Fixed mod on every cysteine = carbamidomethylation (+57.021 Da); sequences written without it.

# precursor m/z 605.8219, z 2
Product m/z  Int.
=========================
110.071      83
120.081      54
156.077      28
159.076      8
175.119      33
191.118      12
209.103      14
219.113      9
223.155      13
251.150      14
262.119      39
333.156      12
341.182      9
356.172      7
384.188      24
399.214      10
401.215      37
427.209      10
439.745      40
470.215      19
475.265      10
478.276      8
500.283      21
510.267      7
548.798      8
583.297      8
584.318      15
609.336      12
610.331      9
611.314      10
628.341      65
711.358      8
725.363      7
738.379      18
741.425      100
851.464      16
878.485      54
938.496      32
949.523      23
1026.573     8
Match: [Carbamyl]-AFAHLQVPER - very strong
Chemical formula: C54H83N17O15
Cleavages seen: 8 of 9
Taxon: Homo sapiens
Precursor neutral mass: 1209.629 Da
Order not fixed by the main ion series: P8-E9
Peak annotations:
imm. H 110.071
imm. F 120.081
y1 175.119
int FA-CO 191.118
int AH 209.103
int FA 219.113
int HL-CO 223.155
int HL 251.150
b2 262.119
b3 333.156
int FAH 356.172
y3-NH3 384.188
y3 401.215
y7++ 439.745
b4 470.215
y8++ 475.265
int HLQV 478.276
y4 500.283
y9++ 548.798
b5 583.297
y5-H2O 610.331
y5-NH3 611.314
y5 628.341
b6 711.358
y6 741.425
y7 878.485
y8 949.523

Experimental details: The sample was prepared from Homo sapiens. The sample: clinical group: histologically normal; time: adult; material: esophagus; extract: basic reversed-phase peptide fractionation; method: basic reversed-phase fractionation, LTQ Orbitrap Velos; fraction: 23. The sample was digested using trypsin. Tandem mass spectra were obtained by HCD.